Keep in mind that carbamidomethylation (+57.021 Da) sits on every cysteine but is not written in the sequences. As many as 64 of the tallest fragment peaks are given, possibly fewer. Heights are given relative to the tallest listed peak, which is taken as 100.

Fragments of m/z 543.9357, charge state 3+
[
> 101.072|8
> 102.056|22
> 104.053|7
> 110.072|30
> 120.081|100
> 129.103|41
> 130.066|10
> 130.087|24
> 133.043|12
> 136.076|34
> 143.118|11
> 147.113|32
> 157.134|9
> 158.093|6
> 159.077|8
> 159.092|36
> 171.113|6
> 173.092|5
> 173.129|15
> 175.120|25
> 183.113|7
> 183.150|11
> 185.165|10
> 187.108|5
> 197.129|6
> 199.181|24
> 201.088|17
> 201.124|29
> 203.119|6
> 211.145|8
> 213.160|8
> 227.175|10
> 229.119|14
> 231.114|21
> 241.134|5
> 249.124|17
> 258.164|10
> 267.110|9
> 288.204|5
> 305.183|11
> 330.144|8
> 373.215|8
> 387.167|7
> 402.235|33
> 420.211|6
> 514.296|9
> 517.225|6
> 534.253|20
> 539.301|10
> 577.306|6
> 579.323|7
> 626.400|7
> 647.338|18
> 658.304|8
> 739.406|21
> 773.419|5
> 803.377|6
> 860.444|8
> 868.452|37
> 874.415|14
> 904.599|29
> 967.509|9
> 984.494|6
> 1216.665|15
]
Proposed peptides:
* EFAEWVESIHPGTK [very strong]
Precursor error: +1.1 ppm; Explained intensity: 55%; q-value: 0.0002; Protein match: ATP-dependent DEAD/H RNA helicase, putative (Tb10.6k15.3220, Q38AL9); Protein positions: 181-194
Fragment matches:
a1 102.056
imm H 110.072
imm F 120.081
y1-H2O 129.103
y1-NH3 130.087
y1 147.113
GT internal 159.077
imm W 159.092
AE-CO internal 173.092
SI-CO internal 173.129
SI-H2O internal 183.113
AE internal 201.088
SI internal 201.124
VE internal 229.119
a2 249.124
y3 305.183
b3-H2O 330.144
AEW internal 387.167
y4 402.235
y5 539.301
y10++ 577.306
y7 739.406
y8 868.452
y9 967.509

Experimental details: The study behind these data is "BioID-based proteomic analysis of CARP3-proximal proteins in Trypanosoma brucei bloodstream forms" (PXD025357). The sample was obtained from Trypanosoma brucei. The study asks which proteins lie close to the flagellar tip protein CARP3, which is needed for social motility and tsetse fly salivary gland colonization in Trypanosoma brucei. BioID streptavidin enrichment; short SDS-PAGE single band, reduction, alkylation, in-gel trypsin digest; nanoLC C18 108 min gradient on Q Exactive, positive mode, top-12 data-dependent HCD. Recorded for this sample: material: cells; time: bloodstream form. Protease for the digest: trypsin. The spectra were recorded on Q Exactive. Processing: isotope clusters collapsed and converted to charge 1; other peaks left as measured.